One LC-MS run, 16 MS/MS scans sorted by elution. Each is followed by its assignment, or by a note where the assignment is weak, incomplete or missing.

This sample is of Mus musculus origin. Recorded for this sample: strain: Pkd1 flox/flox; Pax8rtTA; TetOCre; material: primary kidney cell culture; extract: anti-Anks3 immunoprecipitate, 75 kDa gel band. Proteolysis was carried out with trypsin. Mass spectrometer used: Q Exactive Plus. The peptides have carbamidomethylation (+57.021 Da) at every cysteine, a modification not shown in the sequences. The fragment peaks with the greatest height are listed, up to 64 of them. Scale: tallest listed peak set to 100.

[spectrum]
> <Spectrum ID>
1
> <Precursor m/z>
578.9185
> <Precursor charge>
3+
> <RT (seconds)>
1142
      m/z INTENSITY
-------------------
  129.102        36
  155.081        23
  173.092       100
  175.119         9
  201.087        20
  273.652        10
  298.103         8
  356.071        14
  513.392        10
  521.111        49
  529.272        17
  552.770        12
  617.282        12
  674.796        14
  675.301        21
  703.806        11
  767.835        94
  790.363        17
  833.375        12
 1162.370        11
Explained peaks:
mz,ion
273.652,y5^2
790.363,y7 +ED
552.770,y10^2 +EGK
617.282,y11^2 +E
674.796,y12^2 +D
767.835,y14^2 +GE
201.087,b2 +AE
129.102,y1-18
529.272,y5-17
173.092,a2
675.301,y12^2 iso1
Call: AEGEDEEGKEDGREGK
Est. probability: 90%
Cleavages seen: 6 of 15

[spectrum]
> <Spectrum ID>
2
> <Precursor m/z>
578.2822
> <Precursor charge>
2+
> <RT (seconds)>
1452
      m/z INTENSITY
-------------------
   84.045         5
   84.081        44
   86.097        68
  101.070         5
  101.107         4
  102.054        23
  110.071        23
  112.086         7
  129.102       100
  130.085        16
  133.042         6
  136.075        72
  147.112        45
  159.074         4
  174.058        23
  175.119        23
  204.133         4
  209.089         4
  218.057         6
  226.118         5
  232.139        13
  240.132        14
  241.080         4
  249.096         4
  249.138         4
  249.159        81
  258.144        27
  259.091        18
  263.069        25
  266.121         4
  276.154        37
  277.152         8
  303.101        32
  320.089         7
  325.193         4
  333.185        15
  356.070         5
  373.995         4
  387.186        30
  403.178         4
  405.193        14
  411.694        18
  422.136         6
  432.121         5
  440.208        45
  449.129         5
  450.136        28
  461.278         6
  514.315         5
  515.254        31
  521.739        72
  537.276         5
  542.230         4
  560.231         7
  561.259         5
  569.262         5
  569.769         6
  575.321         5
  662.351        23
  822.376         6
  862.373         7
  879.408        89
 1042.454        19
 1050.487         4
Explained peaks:
mz,ion
175.119,y1 +R
232.139,y2 +G
333.185,y3 +T
461.278,y4 +K
575.321,y5 +N
662.351,y6 +S
822.376,y7 +C
411.694,y7^2
879.408,y8 +G
440.208,y8^2
1042.454,y9 +Y
521.739,y9^2
277.152,b2 +LY
403.178,y7-17^2
862.373,y8-17
249.159,a2
569.262,p-18^2
569.769,p-17^2
159.074,internal TG
218.057,internal GC
84.081,immonium K-17
86.097,immonium L/I
101.107,immonium K
112.086,immonium R-17
133.042,immonium C(cam)
136.075,immonium Y
Call: LYGCSNKTGR
Est. probability: 99%
Cleavages seen: 9 of 9

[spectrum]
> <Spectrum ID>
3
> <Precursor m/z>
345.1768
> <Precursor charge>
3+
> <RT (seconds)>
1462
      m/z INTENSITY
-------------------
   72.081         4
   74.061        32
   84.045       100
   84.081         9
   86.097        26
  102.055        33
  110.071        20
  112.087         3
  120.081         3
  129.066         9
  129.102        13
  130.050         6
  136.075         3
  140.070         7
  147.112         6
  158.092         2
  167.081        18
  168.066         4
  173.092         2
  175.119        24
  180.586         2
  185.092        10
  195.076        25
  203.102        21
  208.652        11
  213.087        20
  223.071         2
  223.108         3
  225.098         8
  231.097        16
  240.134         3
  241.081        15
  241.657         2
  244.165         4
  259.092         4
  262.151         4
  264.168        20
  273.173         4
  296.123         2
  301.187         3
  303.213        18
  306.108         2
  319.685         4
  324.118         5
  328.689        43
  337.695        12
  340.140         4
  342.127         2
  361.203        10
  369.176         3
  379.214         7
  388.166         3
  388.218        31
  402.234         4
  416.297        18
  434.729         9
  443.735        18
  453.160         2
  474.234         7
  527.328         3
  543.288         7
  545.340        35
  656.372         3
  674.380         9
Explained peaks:
mz,ion
175.119,y1 +R
303.213,y2 +K
416.297,y3 +L
208.652,y3^2
545.340,y4 +E
273.173,y4^2
674.380,y5 +E
337.695,y5^2
388.218,y6^2 +T
259.092,b2 +EE
158.092,y1-17
527.328,y4-18
264.168,y4-18^2
656.372,y5-18
328.689,y5-18^2
379.214,y6-18^2
443.735,y7-18^2
241.081,b2-18
342.127,b3-18
102.055,a1
231.097,a2
74.061,immonium T
84.045,immonium E-18
84.081,immonium K-17
86.097,immonium L/I
112.087,immonium R-17
Call: EETEELKR
Est. probability: 99%
Cleavages seen: 6 of 7

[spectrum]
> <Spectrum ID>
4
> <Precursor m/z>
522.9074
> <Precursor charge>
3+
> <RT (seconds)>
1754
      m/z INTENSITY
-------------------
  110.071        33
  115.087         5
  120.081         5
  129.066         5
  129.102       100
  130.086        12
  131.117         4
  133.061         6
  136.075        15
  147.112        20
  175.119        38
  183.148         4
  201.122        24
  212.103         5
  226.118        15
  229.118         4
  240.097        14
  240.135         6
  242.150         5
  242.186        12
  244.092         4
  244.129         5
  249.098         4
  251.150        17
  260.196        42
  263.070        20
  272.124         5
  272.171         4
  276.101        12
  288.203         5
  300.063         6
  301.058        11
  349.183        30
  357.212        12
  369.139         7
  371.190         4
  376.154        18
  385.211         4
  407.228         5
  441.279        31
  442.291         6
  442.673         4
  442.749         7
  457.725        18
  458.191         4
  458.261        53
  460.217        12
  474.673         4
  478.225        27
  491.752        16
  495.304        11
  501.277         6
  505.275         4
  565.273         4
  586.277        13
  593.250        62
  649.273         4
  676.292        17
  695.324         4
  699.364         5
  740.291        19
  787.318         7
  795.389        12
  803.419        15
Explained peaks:
mz,ion
175.119,y1 +R
349.183,y3 +SS
478.225,y4 +E
593.250,y5 +D
740.291,y6 +M[+15.9949]
242.186,b2 +IK
357.212,b3 +D
699.364,b6 +IND
460.217,y4-18
676.292,y6-64
Call: IKDINDQM[+15.9949]DESSR
Est. probability: 99%
Cleavages seen: 8 of 12

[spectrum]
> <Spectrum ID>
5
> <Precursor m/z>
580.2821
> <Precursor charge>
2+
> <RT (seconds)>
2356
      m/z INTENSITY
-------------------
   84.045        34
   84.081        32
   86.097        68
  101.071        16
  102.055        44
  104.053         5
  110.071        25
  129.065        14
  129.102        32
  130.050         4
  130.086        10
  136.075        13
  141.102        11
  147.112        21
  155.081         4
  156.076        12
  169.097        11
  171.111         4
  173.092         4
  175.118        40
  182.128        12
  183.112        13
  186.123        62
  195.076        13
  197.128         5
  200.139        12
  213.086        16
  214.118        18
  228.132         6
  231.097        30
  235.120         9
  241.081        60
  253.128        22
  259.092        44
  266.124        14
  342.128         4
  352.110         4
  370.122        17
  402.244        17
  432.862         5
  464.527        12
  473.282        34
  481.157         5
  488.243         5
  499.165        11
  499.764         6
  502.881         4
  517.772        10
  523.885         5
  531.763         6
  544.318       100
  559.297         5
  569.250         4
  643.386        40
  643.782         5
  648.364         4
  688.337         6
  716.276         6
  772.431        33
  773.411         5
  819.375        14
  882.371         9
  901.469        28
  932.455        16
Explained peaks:
mz,ion
175.118,y1 +R
402.244,y3 +QV
473.282,y4 +A
544.318,y5 +A
643.386,y6 +V
772.431,y7 +E
901.469,y8 +E
259.092,b2 +EE
241.081,b2-18
370.122,b3-18
499.165,b4-18
102.055,a1
231.097,a2
171.111,internal VA
200.139,internal QV-28
228.132,internal QV
84.045,immonium E-18
101.071,immonium Q
Call: EEEEVAAQVR
Est. probability: 99%
Cleavages seen: 7 of 9

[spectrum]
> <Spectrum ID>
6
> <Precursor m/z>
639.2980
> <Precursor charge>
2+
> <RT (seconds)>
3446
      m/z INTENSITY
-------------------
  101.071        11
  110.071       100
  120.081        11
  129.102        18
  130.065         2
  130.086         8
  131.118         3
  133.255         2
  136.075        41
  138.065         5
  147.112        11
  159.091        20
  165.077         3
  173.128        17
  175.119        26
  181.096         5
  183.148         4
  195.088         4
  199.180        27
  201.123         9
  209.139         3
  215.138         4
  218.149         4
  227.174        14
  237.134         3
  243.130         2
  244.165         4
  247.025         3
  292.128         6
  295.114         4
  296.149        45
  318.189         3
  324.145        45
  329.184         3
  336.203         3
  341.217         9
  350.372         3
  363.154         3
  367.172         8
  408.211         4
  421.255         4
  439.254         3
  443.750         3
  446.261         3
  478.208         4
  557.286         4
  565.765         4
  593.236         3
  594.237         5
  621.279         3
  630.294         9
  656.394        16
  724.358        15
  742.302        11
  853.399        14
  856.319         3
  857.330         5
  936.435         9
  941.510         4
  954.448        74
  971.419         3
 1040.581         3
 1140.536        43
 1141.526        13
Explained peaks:
mz,ion
175.119,y1 +R
421.255,y3 +FV
724.358,y6 +SSE
853.399,y7 +E
954.448,y8 +T
1140.536,y9 +W
324.145,b2 +HW
857.330,b7
936.435,y8-18
296.149,a2
630.294,p-18^2
110.071,immonium H
120.081,immonium F
159.091,immonium W
Call: HWTESSEFVR
Est. probability: 99%
Cleavages seen: 6 of 9

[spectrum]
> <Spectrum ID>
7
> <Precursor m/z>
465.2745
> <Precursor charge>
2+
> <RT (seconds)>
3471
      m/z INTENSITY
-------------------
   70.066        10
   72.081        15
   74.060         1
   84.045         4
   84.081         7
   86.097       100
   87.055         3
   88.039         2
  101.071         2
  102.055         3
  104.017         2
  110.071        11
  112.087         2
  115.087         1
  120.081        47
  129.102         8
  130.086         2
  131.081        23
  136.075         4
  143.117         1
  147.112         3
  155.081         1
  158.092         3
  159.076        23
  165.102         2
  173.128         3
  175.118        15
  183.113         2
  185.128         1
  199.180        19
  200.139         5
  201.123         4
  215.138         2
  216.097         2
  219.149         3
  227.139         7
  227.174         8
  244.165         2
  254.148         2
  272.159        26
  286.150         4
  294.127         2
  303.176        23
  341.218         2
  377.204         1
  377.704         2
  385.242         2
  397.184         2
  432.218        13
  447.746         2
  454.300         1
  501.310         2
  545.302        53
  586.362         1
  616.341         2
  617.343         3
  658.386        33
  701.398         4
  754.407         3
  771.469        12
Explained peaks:
mz,ion
175.118,y1 +R
303.176,y2 +Q
432.218,y3 +E
545.302,y4 +I
658.386,y5 +I
771.469,y6 +L
159.076,b2 +SA
272.159,b3 +L
385.242,b4 +I
158.092,y1-17
286.150,y2-17
254.148,b3-18
131.081,a2
244.165,a3
185.128,internal AL
199.180,internal LI-28
227.174,internal LI
84.045,immonium E-18
86.097,immonium L/I
101.071,immonium Q
102.055,immonium E
112.087,immonium R-17
Call: SALIIEQR
Est. probability: 99%
Cleavages seen: 6 of 7

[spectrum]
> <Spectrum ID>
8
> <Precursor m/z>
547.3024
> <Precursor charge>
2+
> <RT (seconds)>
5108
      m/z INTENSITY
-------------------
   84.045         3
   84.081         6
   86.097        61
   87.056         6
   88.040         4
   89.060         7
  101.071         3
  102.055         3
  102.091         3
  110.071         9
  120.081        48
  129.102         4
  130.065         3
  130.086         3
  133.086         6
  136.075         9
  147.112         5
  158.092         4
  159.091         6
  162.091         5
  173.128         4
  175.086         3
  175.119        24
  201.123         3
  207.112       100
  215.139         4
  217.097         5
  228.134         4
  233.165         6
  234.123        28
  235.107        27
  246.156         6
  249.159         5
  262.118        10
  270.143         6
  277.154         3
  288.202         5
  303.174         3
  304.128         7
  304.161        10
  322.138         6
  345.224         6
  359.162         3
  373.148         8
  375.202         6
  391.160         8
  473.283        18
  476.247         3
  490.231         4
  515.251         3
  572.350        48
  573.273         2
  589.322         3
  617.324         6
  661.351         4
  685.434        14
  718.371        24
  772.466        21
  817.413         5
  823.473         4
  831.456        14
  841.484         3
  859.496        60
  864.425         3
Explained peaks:
mz,ion
175.119,y1 +R
246.156,y2 +A
345.224,y3 +V
473.283,y4 +Q
572.350,y5 +V
685.434,y6 +I
772.466,y7 +S
859.496,y8 +S
235.107,b2 +SF
322.138,b3 +S
158.092,y1-17
841.484,y8-18
217.097,b2-18
304.128,b3-18
391.160,b4-18
207.112,a2
173.128,internal SI-28
201.123,internal SI
228.134,internal VQ
84.045,immonium Q-17
86.097,immonium L/I
101.071,immonium Q
120.081,immonium F
Call: SFSSIVQVAR
Est. probability: 99%
Cleavages seen: 8 of 9
Likely also present: NFITAEELR, charge 2, m/z 546.79; its peaks: b2 262.118, y2 288.202, b3 375.202, b4 476.247, y5 617.324, y6 718.371, y7 831.456

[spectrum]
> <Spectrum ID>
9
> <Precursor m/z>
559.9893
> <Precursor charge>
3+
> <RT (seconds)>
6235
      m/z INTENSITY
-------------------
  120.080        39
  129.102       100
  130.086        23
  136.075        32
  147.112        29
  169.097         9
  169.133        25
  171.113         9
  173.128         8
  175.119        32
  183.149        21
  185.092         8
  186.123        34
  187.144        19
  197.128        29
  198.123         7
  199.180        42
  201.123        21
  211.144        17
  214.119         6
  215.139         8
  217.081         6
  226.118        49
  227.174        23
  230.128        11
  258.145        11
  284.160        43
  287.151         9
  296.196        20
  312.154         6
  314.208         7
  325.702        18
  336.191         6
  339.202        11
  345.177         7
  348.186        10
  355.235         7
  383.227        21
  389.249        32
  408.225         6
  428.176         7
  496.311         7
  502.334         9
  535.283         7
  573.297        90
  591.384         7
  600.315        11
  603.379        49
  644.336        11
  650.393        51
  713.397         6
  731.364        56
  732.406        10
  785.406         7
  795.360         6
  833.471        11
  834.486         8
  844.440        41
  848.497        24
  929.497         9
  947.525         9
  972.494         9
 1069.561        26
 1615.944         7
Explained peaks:
mz,ion
147.112,y1 +K
348.186,y3 +SN
573.297,y5 +PQ
287.151,y5^2
644.336,y6 +A
731.364,y7 +S
844.440,y8 +I
1069.561,y10 +PQ
535.283,y10^2
227.174,b2 +LL
314.208,b3 +S
129.102,y1-18
130.086,y1-17
296.196,b3-18
591.384,b6-18
199.180,a2
284.160,internal SPV
339.202,internal PQI
383.227,internal SPVV
Call: LLSPVVPQISAPQSNK
Est. probability: 99%
Cleavages seen: 9 of 15

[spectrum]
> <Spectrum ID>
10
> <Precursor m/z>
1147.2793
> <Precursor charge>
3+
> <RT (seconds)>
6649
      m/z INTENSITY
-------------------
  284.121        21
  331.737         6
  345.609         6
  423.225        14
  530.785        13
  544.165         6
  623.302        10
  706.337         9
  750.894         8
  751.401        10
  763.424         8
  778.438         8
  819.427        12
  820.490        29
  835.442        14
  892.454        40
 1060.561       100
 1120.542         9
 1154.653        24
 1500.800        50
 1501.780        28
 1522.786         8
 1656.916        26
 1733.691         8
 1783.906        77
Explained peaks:
mz,ion
778.438,y7
835.442,y8 +G
1060.561,y10 +PQ
530.785,y10^2
1500.800,y14
750.894,y14^2
1783.906,y17 +PGE
892.454,y17^2
820.490,b8
1656.916,b16
763.424,b15-18^2
284.121,internal PGE
423.225,internal PEPV
623.302,internal PEPVAE
751.401,y14^2 iso1
Call: VLGKPEPVPEPVAETLPGEPETLPQGPANAHLR
Est. probability: 60%
Not ruled out: something else, 40%

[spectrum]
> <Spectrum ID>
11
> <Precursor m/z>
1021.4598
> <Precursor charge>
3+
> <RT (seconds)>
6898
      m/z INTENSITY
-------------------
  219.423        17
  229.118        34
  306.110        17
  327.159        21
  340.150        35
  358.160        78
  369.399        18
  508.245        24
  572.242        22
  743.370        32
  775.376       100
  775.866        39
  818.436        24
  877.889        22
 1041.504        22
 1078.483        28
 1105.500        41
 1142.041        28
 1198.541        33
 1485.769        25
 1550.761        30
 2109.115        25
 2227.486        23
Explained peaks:
mz,ion
572.242,y4
1105.500,y9
775.376,y13^2
1142.041,y20^2
229.118,b2 +EV
358.160,b3 +E
1041.504,y9-64
340.150,b3-18
Call: EVEMYQGAAQYENPPHIYALADSM[+15.9949]YR
Est. probability: 60%
Not ruled out: something else, 40%

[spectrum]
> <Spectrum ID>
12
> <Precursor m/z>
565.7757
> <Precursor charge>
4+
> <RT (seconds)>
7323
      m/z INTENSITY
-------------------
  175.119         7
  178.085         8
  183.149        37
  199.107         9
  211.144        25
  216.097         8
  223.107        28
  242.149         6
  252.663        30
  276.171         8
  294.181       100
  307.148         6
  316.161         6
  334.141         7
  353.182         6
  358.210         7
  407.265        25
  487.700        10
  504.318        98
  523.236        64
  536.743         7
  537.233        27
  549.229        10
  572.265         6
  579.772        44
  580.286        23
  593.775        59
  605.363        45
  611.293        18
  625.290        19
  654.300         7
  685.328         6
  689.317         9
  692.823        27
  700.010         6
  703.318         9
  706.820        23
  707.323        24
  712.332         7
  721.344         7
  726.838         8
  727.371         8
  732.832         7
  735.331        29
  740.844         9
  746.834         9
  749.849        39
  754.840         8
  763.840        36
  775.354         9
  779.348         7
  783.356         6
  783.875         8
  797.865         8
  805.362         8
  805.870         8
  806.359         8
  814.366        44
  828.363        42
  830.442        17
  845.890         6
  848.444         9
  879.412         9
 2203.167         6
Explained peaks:
mz,ion
504.318,y4
252.663,y4^2
605.363,y5 +T
848.444,y7 +NE
735.331,b7
294.181,y5-18^2
830.442,y7-18
242.149,internal IAG
358.210,internal TKQ
Call: DFLQGSSCIAGIYNETTKQK
Est. probability: 60%
Not ruled out: something else, 40%

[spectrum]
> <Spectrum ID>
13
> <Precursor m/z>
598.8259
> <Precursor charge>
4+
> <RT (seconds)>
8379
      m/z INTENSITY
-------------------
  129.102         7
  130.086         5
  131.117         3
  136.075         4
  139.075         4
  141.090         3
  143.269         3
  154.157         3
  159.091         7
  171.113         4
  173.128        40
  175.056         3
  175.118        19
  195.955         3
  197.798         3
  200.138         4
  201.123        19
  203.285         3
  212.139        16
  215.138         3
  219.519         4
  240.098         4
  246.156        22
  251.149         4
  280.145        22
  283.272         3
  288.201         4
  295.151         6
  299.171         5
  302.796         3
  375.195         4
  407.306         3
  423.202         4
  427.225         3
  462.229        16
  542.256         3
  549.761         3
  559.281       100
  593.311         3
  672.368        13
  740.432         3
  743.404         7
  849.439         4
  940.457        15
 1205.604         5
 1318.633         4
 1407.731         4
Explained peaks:
mz,ion
175.118,y1 +R
246.156,y2 +A
375.195,y3 +E
462.229,y4 +S
559.281,y5 +P
280.145,y5^2
672.368,y6 +L
743.404,y7 +A
201.123,b2 +TV
740.432,b7
542.256,y5-17
173.128,a2
171.113,internal LG
251.149,internal HL
299.171,internal LGQ
Call: TVLGQQILGHLDSSSLALPSEAR
Est. probability: 90%
Cleavages seen: 9 of 22

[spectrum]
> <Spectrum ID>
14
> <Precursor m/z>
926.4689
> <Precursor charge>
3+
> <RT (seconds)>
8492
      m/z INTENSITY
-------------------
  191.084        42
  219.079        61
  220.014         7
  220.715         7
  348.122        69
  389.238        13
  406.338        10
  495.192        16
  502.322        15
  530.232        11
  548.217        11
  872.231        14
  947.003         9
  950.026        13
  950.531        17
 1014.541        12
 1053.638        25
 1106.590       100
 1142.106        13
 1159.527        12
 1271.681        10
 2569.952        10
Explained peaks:
mz,ion
389.238,y3 +LEK
502.322,y4 +L
1053.638,y9
950.026,y18^2
1014.541,y19^2 +E
1106.590,y21^2 +PS
1142.106,y22^2 +A
219.079,b2 +SM
348.122,b3 +E
495.192,b4 +F
548.217,b5-18
191.084,a2
950.531,y18^2 iso1
Call: SMEFAPSEGAGTQDSTKPLEVLLLEK
Est. probability: 90%
Cleavages seen: 9 of 25

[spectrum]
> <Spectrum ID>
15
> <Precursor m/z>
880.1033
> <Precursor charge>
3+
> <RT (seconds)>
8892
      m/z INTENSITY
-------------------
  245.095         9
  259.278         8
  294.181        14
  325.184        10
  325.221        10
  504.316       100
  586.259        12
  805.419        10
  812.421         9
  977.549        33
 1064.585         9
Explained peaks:
mz,ion
294.181,y2 +FK
504.316,y4 +PI
977.549,y8
1064.585,y9 +S
325.184,b3-18
586.259,b5-17
245.095,internal PM[+15.9949]
Call: QTIMETLEQGPM[+15.9949]QASPNYVPIFK
Est. probability: 50%
Not ruled out: QTIM[+15.9949]ETLEQGPMQASPNYVPIFK, 10%; something else, 40%
Positional isomers that this scan does not fully resolve.

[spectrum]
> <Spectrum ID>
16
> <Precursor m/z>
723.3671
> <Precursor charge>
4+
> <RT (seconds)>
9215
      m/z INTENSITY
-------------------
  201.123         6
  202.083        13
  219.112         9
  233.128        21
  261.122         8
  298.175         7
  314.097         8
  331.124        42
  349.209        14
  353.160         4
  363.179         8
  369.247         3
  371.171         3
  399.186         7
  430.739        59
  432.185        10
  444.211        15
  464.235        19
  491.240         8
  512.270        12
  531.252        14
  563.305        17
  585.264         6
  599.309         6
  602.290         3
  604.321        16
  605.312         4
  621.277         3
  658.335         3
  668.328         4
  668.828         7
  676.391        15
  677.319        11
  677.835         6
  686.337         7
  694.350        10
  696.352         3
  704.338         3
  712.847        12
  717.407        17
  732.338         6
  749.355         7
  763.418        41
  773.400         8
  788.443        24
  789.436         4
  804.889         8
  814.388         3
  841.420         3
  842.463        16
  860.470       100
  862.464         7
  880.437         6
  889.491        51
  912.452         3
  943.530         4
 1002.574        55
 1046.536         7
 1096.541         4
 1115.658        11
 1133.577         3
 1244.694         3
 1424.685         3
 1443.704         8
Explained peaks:
mz,ion
349.209,y3 +TTK
464.235,y4 +D
563.305,y5 +V
676.391,y6 +L
763.418,y7 +S
860.470,y8 +P
430.739,y8^2
1046.536,y9 +W
1133.577,y10 +S
219.112,b2 +AF
749.355,b7
842.463,y8-18
686.337,y13-17^2
732.338,b7-17
298.175,internal PSL
353.160,internal PSW-18
371.171,internal PSW
432.185,internal PYGN
512.270,internal PSLVD
531.252,internal PYGNV
602.290,internal PYGNVA
Call: AFPYGNVAFPHLTSSAPSWPSLVDTTK
Est. probability: 90%
Cleavages seen: 10 of 26